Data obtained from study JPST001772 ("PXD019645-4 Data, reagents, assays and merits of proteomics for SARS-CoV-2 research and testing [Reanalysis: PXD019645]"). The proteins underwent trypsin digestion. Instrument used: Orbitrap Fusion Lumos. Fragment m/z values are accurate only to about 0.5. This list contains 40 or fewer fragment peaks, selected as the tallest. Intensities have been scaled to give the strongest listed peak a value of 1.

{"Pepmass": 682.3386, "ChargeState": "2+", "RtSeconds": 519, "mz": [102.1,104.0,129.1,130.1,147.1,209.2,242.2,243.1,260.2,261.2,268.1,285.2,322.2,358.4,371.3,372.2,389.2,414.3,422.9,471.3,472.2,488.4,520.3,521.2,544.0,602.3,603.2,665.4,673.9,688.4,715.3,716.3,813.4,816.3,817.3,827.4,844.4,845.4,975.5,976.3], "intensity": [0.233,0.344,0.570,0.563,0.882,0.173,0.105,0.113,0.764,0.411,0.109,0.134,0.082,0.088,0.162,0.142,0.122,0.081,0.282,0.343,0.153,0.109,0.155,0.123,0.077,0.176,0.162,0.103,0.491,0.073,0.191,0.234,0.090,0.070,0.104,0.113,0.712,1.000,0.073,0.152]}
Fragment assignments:
147.1  y1
260.2  y2
389.2  y3
520.3  y4
285.2  b2
471.3  b4
602.3  b5
715.3  b6
358.4  b6++
844.4  b7
422.9  b7++
975.5  b8
488.4  b8++
129.1  y1-H2O
242.2  y2-H2O
243.1  y2-NH3
371.3  y3-H2O
268.1  b2-NH3
827.4  b7-NH3
816.3  a7
104.0  immonium M
Plausible peptides:
- QRADMLEMELK: very high
Formula: C56H98N16O19S2; Explained intensity: 56%; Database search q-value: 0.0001; Order not fixed by the main ion series: Q1-R2, A3-D4